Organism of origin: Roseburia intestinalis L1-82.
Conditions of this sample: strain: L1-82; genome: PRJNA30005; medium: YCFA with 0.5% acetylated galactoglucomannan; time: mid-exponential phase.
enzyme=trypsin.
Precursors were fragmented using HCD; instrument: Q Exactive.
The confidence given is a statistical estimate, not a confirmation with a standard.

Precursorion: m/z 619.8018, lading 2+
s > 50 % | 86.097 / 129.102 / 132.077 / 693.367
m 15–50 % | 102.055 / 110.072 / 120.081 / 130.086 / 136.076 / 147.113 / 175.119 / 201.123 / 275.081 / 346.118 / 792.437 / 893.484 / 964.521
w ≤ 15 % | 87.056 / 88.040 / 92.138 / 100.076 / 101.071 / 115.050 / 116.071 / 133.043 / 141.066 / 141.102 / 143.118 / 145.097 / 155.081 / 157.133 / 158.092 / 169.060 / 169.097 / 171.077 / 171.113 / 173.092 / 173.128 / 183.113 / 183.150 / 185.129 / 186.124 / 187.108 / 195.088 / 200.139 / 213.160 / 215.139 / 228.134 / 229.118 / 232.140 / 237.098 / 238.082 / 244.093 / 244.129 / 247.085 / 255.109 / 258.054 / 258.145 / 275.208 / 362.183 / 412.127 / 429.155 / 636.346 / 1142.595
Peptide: NC[Carbamidomethyl]ATVGGSIFGR, 99%
Modified residues: carbamidomethylation on C2 | Molecular formula: C51H83N17O17S | Explained intensity: 57% | Cleavages seen: 7 of 11 | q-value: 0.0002 | Taxon: Roseburia intestinalis | Precursor neutral mass: 1237.589 Da | Order not fixed by the main ion series: N1-C2, G7-F10
Peak assignments: 86.097 (imm(L/I)), 87.056 (a1), 115.050 (internal GG), 120.081 (imm(F)), 133.043 (imm(C(cam))), 145.097 (internal AT-CO), 155.081 (internal AT-H2O), 158.092 (y1-NH3), 173.092 (internal AT), 173.128 (internal TV-CO), 175.119 (y1), 183.113 (internal TV-H2O), 201.123 (internal TV), 232.140 (y2), 247.085 (a2), 258.054 (b2-NH3), 258.145 (internal TVG), 275.081 (b2), 346.118 (b3), 362.183 (y3-NH3), 429.155 (b4-H2O), 636.346 (y6), 693.367 (y7), 792.437 (y8), 893.484 (y9), 964.521 (y10)